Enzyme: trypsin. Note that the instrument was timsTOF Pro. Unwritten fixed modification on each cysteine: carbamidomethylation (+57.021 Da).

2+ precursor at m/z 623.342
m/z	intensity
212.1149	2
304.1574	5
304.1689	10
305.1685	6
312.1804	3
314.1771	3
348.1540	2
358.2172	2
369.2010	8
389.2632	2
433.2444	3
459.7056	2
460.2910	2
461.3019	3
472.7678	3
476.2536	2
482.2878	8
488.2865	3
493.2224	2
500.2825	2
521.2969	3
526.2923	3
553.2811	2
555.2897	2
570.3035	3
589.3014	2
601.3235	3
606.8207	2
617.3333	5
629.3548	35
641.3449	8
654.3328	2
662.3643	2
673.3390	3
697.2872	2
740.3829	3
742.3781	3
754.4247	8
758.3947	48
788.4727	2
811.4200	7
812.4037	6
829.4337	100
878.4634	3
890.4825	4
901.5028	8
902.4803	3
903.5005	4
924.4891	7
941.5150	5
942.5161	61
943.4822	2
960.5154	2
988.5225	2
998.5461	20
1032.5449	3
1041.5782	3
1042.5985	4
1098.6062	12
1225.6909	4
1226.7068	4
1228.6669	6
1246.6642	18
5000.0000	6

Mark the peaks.
312.1804 = y2 +HR, 369.2010 = y3 +G, 482.2878 = y4 +L, 629.3548 = y5 +F, 758.3947 = y6 +E, 829.4337 = y7 +A, 942.5161 = y8 +I, 1041.5782 = y9 +V, 521.2969 = y9(2+), 1098.6062 = y10 +G, 304.1689 = b3 +FGV, 488.2865 = b5 +IA, 617.3333 = b6 +E, 740.3829 = y6-18, 811.4200 = y7-18, 812.4037 = y7-17, 460.2910 = a5, 348.1540 = int(AEF)

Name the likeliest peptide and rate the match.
{"FGVIAEFLGHR": "99%"}

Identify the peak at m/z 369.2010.
mz=369.2010; ion=y3; description=the last 3 residues (GHR), charge 1+